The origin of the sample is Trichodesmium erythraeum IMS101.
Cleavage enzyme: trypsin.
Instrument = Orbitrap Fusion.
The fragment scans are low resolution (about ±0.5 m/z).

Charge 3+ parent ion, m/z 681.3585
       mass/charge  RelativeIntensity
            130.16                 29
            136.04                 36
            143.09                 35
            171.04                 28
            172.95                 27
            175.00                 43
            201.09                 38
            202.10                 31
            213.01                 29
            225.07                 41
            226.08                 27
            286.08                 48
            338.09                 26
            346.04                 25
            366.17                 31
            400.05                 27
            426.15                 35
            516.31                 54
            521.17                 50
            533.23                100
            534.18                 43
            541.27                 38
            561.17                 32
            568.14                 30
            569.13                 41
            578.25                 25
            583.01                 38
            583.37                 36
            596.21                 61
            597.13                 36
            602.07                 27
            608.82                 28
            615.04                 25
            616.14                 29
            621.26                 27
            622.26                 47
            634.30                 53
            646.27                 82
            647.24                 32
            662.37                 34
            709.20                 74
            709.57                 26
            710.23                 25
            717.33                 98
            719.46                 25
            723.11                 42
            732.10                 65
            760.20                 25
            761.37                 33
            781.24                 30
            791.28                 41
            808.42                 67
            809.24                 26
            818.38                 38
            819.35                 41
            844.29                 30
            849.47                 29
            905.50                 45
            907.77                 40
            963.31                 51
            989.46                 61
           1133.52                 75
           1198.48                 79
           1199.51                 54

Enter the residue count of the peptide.
Peptide length = 20 residues.

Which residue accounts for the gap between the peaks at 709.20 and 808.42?
Spacing 99.22 -> valine (V), residue mass 99.07.

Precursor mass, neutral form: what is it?
The value is 2041.054 Da, the product of (m/z − 1.00728) and 3.

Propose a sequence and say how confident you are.
SHNSGLLVTNNSTAISAISR
Probability: 99%

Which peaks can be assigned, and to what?
175.00 (y1), 533.23 (y5), 646.27 (y6), 717.33 (y7), 818.38 (y8), 905.50 (y9), 1133.52 (y11), 225.07 (b2), 426.15 (b4), 596.21 (b6), 709.20 (b7), 808.42 (b8), 569.13 (b11++), 608.82 (y12-H2O++), 578.25 (b6-H2O), 534.18 (y5 isotope), 647.24 (y6 isotope), 809.24 (b8 isotope)